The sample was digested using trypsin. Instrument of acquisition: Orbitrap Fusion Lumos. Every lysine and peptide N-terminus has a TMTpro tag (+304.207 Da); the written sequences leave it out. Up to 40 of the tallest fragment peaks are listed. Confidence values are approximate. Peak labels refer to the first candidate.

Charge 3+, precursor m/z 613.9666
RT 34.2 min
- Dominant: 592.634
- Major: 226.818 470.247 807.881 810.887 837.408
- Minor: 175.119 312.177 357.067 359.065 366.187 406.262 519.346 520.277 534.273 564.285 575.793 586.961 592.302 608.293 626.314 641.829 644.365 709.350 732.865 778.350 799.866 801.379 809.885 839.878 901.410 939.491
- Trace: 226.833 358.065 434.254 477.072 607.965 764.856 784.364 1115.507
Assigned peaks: y1 at 175.12; y2 at 312.18; b5^2+ at 470.25; b6^2+ at 534.27; precursor-CH4SO^3+ at 592.63; precursor-H2O^3+ at 607.97; precursor-NH3^3+ at 608.29; y4 at 626.31; b3-NH3 at 644.37; y5-CH4SO at 709.35; b9^2+ at 764.86; y6-CH4SO at 837.41; y6 at 901.41; b5 at 939.49; y8-CH4SO at 1115.51
Call: RAEYDQM(ox)WQHR, probability 99%
Theoretical neutral mass: 1838.8807 Da
Share of listed intensity explained: 50%
Observed mass: 1838.878 Da
Stretches of unproven order: R1-D5, W8-Q9